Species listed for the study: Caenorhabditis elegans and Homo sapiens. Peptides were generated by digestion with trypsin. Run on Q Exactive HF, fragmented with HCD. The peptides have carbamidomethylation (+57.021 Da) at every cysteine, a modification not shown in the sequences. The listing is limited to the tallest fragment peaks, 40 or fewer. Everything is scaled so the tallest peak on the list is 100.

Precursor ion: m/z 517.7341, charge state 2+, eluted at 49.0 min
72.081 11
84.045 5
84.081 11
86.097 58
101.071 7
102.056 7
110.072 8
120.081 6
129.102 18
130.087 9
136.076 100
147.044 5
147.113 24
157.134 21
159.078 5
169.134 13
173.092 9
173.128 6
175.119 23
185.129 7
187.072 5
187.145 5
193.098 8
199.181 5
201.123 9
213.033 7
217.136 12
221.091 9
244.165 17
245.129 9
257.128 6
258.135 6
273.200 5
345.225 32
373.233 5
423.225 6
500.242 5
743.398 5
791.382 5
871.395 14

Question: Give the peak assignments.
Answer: [(147.11, "y1 +K"), (423.23, "y3 +FE"), (871.40, "y8"), (221.09, "b2 +YG"), (129.10, "y1-H2O"), (130.09, "y1-NH3"), (193.10, "a2"), (84.05, "Imm-E-H2O"), (84.08, "Imm-K-NH3"), (102.06, "Imm-E"), (120.08, "Imm-F"), (136.08, "Imm-Y")]

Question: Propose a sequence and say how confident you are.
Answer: YGGGYNFEK
How sure: 0.99

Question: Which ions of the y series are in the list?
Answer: y1, y3 and y8.